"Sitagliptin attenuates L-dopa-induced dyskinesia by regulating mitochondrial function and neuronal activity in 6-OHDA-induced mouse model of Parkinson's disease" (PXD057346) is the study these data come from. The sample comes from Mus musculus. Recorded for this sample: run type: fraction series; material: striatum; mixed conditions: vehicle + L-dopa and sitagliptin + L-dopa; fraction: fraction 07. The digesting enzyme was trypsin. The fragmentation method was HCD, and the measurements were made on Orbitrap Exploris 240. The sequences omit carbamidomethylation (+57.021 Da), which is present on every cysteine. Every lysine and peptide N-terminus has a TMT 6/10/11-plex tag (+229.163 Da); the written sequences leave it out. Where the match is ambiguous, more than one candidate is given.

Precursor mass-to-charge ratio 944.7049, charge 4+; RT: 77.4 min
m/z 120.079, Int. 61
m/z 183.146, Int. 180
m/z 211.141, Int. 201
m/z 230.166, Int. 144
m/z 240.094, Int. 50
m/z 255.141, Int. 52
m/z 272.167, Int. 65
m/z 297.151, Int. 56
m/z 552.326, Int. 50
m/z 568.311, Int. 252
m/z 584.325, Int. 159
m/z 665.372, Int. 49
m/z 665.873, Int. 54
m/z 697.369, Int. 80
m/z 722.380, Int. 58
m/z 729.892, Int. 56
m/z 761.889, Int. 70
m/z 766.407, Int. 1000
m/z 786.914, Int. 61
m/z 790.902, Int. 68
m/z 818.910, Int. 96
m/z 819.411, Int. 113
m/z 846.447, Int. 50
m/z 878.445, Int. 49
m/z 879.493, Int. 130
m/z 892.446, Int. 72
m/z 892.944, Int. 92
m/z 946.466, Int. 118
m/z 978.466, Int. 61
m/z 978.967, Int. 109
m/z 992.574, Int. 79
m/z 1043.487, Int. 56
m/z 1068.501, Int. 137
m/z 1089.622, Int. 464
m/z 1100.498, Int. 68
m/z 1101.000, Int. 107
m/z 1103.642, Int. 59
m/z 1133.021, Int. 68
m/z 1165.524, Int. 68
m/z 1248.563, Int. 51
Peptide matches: {"M[+15.9949]QASKFPEEGGFGDEDETEQPLLPTPGAAPR": "good"}
PTMs: oxidation on M1 | Chemical formula: C159[13C]8H257N39[15N]2O56S | Theoretical neutral mass: 3774.8453 Da | Intensity explained: 78% | Cleavages seen: 13 of 30 | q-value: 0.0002 | Source protein: SH3 and multiple ankyrin repeat domains protein 2 (Shank2, Q80Z38)
Annotation: y2+ 272.167, y6+ 568.311, y8+ 766.407, y9+ 879.493, y10+ 992.574, y11+ 1089.622, b6++ 584.325, b8++ 697.369, b9++ 761.889, b11++ 818.910, b12++ 892.446, b14++ 978.466, b16++ 1100.498, y2-NH3+ 255.141, b6-CH4SO+ 1103.642, int(PL-CO) 183.146, int(PL) 211.141, int(PGAA) 297.151, F immonium 120.079, intact tag 230.166, b11++ isotope 819.411, b12++ isotope 892.944, b14++ isotope 978.967, b16++ isotope 1101.000